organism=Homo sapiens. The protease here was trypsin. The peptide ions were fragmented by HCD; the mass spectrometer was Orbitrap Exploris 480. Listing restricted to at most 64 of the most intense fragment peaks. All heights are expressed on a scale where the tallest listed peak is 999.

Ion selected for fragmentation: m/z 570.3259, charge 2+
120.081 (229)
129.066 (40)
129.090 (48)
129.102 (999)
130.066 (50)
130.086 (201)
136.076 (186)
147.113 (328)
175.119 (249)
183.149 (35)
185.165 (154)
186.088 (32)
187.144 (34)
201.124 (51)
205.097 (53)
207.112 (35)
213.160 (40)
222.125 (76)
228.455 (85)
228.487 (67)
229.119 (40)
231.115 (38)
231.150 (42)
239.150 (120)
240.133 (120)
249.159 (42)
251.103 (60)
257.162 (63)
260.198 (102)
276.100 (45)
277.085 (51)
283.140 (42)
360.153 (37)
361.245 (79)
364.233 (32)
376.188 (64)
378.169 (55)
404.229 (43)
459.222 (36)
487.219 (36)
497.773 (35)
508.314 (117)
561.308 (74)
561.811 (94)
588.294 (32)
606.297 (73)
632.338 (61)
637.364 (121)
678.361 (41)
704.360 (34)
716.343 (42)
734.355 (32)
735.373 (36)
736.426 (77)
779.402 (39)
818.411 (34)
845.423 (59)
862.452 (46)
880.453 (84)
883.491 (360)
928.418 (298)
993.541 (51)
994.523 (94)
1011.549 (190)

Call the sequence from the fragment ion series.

Precursor m/z 570.3259, charge 2+, neutral mass 1138.637 Da.

Series: y; read from: C-terminus; start: water plus a proton (19.018):
y1 147.113: +128.095 = K
y2 260.198: +113.085 = L/I
y3 361.245: +101.047 = T
y4 508.314: +147.069 = F
y5 637.364: +129.050 = E
y6 736.426: +99.062 = V
y7 883.491: +147.065 = F
y8 1011.549: +128.058 = Q
Whole peptide (MH+) minus the last y ion: 128.10 = K

b series | from N-terminus | start H+ (1.007):
b2 257.162: +256.155 = a gap that could be K + Q
b3 404.229: +147.067 = F
b5 632.338: +228.109 = a gap that could be D + L/I, or E + V, or M + P
b6 779.402: +147.064 = F
b7 880.453: +101.051 = T
b8 993.541: +113.088 = L/I
Interval from the last b ion to the full peptide (MH+ less H2O): 128.09 = K

KQFVEFTIK is the matched peptide, and its calculated mass is 1138.639 Da. These steps cannot tell L from I.

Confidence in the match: 99%
Matched peaks: {"120.081": "immonium F", "129.102": "y1-18", "130.086": "y1-17", "147.113": "y1", "201.124": "int VE-28", "229.119": "int VE", "239.150": "b2-18", "240.133": "b2-17", "257.162": "b2", "260.198": "y2", "360.153": "int EFT-18", "361.245": "y3", "376.188": "int FVE", "378.169": "int EFT", "404.229": "b3", "497.773": "y8-17(2+)", "508.314": "y4", "561.811": "precursor-17(2+)", "632.338": "b5", "637.364": "y5", "736.426": "y6", "779.402": "b6", "862.452": "b7-18", "880.453": "b7", "883.491": "y7", "993.541": "b8", "994.523": "y8-17", "1011.549": "y8"}